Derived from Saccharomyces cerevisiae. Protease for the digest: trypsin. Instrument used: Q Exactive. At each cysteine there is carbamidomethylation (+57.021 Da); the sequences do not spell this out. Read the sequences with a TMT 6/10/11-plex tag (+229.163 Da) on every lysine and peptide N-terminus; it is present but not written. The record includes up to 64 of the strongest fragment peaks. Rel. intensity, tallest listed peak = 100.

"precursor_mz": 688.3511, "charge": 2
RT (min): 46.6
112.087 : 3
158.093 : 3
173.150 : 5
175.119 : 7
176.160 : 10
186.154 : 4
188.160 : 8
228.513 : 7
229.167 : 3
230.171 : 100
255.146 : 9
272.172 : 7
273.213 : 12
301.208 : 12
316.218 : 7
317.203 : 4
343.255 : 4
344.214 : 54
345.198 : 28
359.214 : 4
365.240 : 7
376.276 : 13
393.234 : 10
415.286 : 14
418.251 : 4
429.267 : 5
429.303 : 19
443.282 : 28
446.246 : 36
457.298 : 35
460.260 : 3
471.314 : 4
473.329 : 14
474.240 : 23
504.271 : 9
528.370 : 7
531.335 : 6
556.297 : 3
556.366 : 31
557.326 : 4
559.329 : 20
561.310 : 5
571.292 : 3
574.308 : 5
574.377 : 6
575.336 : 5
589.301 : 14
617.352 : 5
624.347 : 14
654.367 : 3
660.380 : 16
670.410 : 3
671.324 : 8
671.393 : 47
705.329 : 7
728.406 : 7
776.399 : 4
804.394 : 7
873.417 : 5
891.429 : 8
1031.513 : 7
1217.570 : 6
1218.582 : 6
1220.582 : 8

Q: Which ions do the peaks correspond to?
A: y(1) +R (175.119); y(2) +P (272.172); y(7) (728.406); y(10) +SSE (1031.513); b(1) +D (345.198); b(5) (705.329); b(6) +V (804.394); b(7) +S (891.429); y(1)-17 (158.093); y(2)-17 (255.146); b(7)-18 (873.417); a(1) (317.203); a(6) (776.399); Imm-R-17 (112.087); intact tag (230.171)

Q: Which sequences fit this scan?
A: DSSEGVSVNPR (confidence 0.99)

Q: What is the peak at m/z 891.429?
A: At m/z 891.429: b(7), corresponding to the first 7 residues (DSSEGVS), charge 1+.

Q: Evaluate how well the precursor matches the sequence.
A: Compared with the calculated m/z (688.3544), the error amounts to -4.8 ppm.

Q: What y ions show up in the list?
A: y1, y2, y7 and y10.

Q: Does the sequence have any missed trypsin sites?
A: Zero missed sites.